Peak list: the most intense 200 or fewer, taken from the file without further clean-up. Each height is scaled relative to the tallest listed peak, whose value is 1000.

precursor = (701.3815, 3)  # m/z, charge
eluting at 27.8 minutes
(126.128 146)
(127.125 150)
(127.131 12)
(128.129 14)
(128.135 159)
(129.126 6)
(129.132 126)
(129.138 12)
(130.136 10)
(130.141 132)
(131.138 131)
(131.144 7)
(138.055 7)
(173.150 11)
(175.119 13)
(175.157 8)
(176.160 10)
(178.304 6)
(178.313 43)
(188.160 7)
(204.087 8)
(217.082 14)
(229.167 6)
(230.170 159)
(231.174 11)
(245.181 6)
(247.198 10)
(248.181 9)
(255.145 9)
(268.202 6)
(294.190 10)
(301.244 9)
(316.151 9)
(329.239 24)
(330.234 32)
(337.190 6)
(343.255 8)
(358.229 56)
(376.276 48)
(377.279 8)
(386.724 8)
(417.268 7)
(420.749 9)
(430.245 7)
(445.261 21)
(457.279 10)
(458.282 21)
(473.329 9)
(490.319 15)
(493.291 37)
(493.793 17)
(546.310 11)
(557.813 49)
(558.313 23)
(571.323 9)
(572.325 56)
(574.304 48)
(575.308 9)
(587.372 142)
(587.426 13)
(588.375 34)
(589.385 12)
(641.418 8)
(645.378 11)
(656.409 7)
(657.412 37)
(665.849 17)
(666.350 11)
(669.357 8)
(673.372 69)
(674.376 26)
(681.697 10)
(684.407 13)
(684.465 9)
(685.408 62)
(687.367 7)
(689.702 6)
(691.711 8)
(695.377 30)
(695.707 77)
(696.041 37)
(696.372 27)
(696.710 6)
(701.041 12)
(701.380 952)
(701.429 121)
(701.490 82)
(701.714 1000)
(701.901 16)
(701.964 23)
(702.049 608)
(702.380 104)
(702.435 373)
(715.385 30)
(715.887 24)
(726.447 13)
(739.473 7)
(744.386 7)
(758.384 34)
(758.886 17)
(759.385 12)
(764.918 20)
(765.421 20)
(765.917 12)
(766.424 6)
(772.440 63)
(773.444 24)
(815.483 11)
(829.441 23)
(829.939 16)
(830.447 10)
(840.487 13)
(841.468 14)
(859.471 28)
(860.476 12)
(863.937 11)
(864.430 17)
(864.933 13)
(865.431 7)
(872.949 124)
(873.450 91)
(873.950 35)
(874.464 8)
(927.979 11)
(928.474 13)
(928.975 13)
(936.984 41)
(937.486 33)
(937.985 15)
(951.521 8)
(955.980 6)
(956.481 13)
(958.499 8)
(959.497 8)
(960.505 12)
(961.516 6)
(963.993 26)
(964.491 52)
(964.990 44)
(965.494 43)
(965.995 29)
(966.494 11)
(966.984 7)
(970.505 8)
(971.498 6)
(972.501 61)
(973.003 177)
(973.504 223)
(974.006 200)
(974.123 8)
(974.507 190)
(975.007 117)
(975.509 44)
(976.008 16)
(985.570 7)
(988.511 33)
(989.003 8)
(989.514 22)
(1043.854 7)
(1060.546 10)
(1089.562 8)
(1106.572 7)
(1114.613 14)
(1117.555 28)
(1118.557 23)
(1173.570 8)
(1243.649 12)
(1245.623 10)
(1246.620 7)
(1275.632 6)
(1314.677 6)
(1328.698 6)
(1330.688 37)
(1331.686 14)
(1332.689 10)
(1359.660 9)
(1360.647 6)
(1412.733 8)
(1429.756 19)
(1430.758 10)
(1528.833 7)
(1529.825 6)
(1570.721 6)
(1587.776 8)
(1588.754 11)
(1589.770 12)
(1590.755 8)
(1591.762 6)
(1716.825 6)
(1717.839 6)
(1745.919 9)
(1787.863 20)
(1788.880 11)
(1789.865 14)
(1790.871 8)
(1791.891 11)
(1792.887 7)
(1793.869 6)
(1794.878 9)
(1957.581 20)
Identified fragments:
701.714 parent 3+ isotope
701.380 parent 3+
702.049 parent 3+ 2nd isotope
230.170 cleaved tag
128.135 reporter ion
127.125 reporter ion
126.128 reporter ion
587.372 y3
130.141 reporter ion
131.138 reporter ion
129.132 reporter ion
872.949 y13 2+
702.380 parent 3+ 3rd isotope
873.450 y13 2+ isotope
695.707 parent-NH3 3+
673.372 b4
772.440 b5
358.229 b1
557.813 y7 2+
574.304 b3
376.276 y1
1330.688 y9
493.291 y6 2+
696.041 parent-NH3 3+ isotope
873.950 y13 2+ 2nd isotope
758.384 b11 2+
588.375 y3 isotope
988.511 b7
330.234 a1
695.377 parent-H2O 3+
715.385 y10 2+
1117.555 b8
859.471 b6
696.372 parent-NH3 3+ 2nd isotope
674.376 b4 isotope
773.444 b5 isotope
715.887 y10 2+ isotope
558.313 y7 2+ isotope
1118.557 b8 isotope
829.441 y12 2+
989.514 b7 isotope
445.261 b2
765.421 y11 2+ isotope
764.918 y11 2+
1429.756 y10
758.886 b11 2+ isotope
493.793 y6 2+ isotope
665.849 y9 2+
829.939 y12 2+ isotope
490.319 y2
1331.686 y9 isotope
841.468 b6-H2O
128.129 reporter ion
217.082 int(SE)
1114.613 y7
840.487 y5-NH3
726.447 y4-NH3
127.131 reporter ion
759.385 b11 2+ 2nd isotope
860.476 b6 isotope
765.917 y11 2+ 2nd isotope
129.138 reporter ion
1243.649 y8
863.937 b13 2+
546.310 a3
231.174 cleaved tag isotope
666.350 y9 2+ isotope
645.378 a4
1332.689 y9 2nd isotope
830.447 y12 2+ 2nd isotope
1245.623 b9
130.136 reporter ion
1430.758 y10 isotope
294.190 y3 2+
575.308 b3 isotope
1359.660 b10
316.151 int(SEV)
420.749 y5-NH3 2+
1089.562 a8
1412.733 y10-NH3
970.505 b7-H2O
377.279 y1 isotope
1528.833 y11
417.268 a2
1246.620 b9 isotope
131.144 reporter ion
985.570 y6
696.710 parent-NH3 3+ 3rd isotope
766.424 y11 2+ 3rd isotope
129.126 reporter ion
1529.825 y11 isotope
Ranking:
  [+229.1629]-QSEVVSEEQNRPNK[+229.1629] (secure)
PTMs: a TMT 6/10/11-plex tag on the N-terminus and a TMT 6/10/11-plex tag on K14 | Precursor mass error: +2.7 ppm | Explained intensity: 66% | Bonds covered: 13 of 13 | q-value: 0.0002 | Order taken from the database: none

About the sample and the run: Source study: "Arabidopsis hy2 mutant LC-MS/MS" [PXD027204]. Organism(s): Arabidopsis thaliana. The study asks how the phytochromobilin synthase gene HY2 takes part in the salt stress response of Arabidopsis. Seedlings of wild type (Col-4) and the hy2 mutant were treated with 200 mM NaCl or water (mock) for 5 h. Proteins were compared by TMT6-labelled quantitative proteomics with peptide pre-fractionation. Conditions of this sample: strain: Col-4; material: seedlings; genotype: wild type; medium: half-strength Murashige and Skoog, 1% sucrose, agar; fraction: 5. Peptides were generated by digestion with trypsin. Spectra were acquired by HCD fragmentation; the instrument was Orbitrap Fusion Lumos.